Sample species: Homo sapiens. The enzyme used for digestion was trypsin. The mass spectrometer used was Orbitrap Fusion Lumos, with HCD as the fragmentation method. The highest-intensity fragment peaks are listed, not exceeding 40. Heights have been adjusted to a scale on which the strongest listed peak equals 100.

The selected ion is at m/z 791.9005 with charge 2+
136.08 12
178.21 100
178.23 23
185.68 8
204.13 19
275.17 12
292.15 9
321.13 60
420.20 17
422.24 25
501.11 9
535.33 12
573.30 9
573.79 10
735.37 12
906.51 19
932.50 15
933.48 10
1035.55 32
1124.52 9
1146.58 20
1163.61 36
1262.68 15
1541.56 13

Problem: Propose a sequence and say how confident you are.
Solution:
1) [Acetyl]-MFVQEEK[GG]IFAGK, 99%

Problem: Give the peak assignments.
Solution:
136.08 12 n/a
178.21 100 n/a
178.23 23 n/a
185.68 8 n/a
204.13 19 y2
275.17 12 y3
292.15 9 n/a
321.13 60 b2
420.20 17 b3
422.24 25 y4
501.11 9 n/a
535.33 12 y5
573.30 9 y9-H2O++
573.79 10 n/a
735.37 12 n/a
906.51 19 y7
932.50 15 n/a
933.48 10 n/a
1035.55 32 y8
1124.52 9 n/a
1146.58 20 y9-NH3
1163.61 36 y9
1262.68 15 y10
1541.56 13 n/a

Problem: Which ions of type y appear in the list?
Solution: y2, y3, y4, y5, y7, y8, y9 and y10.